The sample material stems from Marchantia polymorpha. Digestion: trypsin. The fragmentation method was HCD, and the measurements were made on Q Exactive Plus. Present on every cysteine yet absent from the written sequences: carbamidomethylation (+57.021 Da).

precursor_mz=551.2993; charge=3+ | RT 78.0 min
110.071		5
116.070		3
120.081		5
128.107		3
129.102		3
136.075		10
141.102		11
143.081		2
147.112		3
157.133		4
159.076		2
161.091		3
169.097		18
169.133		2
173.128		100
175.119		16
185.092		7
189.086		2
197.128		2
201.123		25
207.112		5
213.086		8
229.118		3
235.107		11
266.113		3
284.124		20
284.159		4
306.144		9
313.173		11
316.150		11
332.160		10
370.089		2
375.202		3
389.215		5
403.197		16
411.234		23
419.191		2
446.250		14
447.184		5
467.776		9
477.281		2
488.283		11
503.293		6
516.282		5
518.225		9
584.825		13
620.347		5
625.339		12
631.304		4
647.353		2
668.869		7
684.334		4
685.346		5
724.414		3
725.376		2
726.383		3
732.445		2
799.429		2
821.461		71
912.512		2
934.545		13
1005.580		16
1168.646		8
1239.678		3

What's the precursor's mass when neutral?
First m/z − 1.00728, then × 3: 1650.876 Da.

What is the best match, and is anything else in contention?
SIDPAYALPVHVVDR
Match confidence: secure, 99%

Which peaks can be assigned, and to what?
imm. H: 110.071
imm. Y: 136.075
PA-28 internal: 141.102
PA internal: 169.097
PV-28 internal: 169.133
a2: 173.128
y1: 175.119
DP-28 internal: 185.092
PV internal: 197.128
b2: 201.123
AY-28 internal: 207.112
DP internal: 213.086
ID internal: 229.118
AY internal: 235.107
DPA internal: 284.124
AYA internal: 306.144
y5^2: 313.173
b3: 316.150
PAY internal: 332.160
y3: 389.215
PAYA internal: 403.197
y7^2: 411.234
y12^3: 446.250
DPAY internal: 447.184
y8^2: 467.776
y4: 488.283
y9^2: 503.293
PAYAL internal: 516.282
y10^2: 584.825
y11^2: 620.347
y5: 625.339
PVHVVD internal: 647.353
y12^2: 668.869
y6: 724.414
y13^2: 726.383
y7: 821.461
y8: 934.545
y9: 1005.580
y10: 1168.646
y11: 1239.678